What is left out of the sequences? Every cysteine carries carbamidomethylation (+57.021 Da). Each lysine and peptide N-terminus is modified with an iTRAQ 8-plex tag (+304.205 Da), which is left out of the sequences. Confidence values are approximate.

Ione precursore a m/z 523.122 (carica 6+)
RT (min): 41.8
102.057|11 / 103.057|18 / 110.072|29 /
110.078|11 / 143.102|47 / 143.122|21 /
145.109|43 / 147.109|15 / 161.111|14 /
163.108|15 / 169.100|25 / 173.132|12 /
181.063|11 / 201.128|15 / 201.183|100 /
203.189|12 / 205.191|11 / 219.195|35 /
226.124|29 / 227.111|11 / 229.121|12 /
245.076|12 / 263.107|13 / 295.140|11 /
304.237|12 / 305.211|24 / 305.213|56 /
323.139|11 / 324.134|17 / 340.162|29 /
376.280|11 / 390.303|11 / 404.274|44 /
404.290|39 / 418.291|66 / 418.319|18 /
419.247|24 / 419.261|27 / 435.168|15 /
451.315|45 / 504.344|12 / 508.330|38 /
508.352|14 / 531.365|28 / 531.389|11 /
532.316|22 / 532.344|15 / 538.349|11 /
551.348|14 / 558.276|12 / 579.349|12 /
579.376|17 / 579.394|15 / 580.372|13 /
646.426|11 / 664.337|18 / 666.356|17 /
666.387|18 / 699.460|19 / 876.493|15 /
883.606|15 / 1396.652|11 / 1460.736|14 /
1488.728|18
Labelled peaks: 110.072: imm(H); 305.211: whole tag; 376.280: a1+; 404.274: b1+; 451.315: y1+; 508.330: y2+; 551.348: b2+; 579.376: y3+; 666.387: b3+; 1460.736: a10+; 1488.728: b10+
Best candidate: VFDEELQEGHVLVVPQNFAVAGK
Confidence: highly likely
Monoisotopic mass: 3132.7069 Da | Observed mass: 3132.688 Da

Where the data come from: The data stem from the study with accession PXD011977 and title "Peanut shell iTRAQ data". The sample derives from Arachis hypogaea. Sample conditions: run type: fraction series; material: shell; extract: high-pH reversed-phase peptide fraction; itraq channels: mixed treatment conditions. Protease for the digest: trypsin. Spectrometer: TripleTOF 5600.